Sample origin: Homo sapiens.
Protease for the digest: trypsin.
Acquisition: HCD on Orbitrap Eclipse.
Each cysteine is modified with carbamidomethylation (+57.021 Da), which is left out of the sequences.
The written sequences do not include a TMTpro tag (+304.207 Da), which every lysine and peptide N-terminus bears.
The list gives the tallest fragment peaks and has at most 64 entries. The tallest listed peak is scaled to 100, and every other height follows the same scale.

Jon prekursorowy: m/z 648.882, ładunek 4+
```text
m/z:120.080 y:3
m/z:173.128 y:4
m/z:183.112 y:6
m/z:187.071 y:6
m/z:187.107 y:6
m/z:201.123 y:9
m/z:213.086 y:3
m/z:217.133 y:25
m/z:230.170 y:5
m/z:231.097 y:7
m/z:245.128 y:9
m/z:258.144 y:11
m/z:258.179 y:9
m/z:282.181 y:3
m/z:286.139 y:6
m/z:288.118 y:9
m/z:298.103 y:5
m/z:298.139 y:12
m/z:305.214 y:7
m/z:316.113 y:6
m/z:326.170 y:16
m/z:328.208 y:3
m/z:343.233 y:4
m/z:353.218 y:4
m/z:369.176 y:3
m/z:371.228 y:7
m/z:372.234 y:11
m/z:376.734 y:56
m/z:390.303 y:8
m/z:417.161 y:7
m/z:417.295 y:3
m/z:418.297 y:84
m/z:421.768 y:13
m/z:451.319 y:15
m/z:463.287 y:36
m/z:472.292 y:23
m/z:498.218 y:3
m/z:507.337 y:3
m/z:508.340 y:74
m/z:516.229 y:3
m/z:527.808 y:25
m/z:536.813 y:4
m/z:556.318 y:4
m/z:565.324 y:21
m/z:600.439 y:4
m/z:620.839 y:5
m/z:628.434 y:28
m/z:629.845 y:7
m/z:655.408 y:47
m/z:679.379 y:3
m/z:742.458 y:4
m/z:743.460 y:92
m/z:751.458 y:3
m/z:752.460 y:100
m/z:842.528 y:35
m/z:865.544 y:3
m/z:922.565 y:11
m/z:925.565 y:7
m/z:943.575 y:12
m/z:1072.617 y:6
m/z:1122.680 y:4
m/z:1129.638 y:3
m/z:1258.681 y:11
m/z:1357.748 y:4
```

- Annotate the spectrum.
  {"y1": 451.319, "y2": 508.340, "y3": 655.408, "y3 2+": 328.208, "y4": 752.460, "y4 2+": 376.734, "y5": 865.544, "y6": 922.565, "y8": 1122.680, "b1": 418.297, "b3": 628.434, "b4": 743.460, "b5": 842.528, "b6": 943.575, "b7": 1072.617, "b8": 1129.638, "b9": 1258.681, "b10": 1357.748, "b6-H2O": 925.565, "a1": 390.303, "a3": 600.439, "VT-CO internal": 173.128, "VT-H2O internal": 183.112, "EG internal": 187.071, "VT internal": 201.123, "TE-H2O internal": 213.086, "PF-CO internal": 217.133, "TE internal": 231.097, "PF internal": 245.128, "SLG internal": 258.144, "GEV internal": 286.139, "TEG internal": 288.118, "EGE-H2O internal": 298.103, "EGE internal": 316.113, "PID internal": 326.170, "ISLG internal": 371.228, "TEGE internal": 417.161, "imm(F)": 120.080, "intact tag": 305.214}

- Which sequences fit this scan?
  LPIDVTEGEVISLGLPFGK, 0.99

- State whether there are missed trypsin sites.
  It has none.

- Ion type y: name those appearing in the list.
  y1, y2, y3, y4, y5, y6 and y8.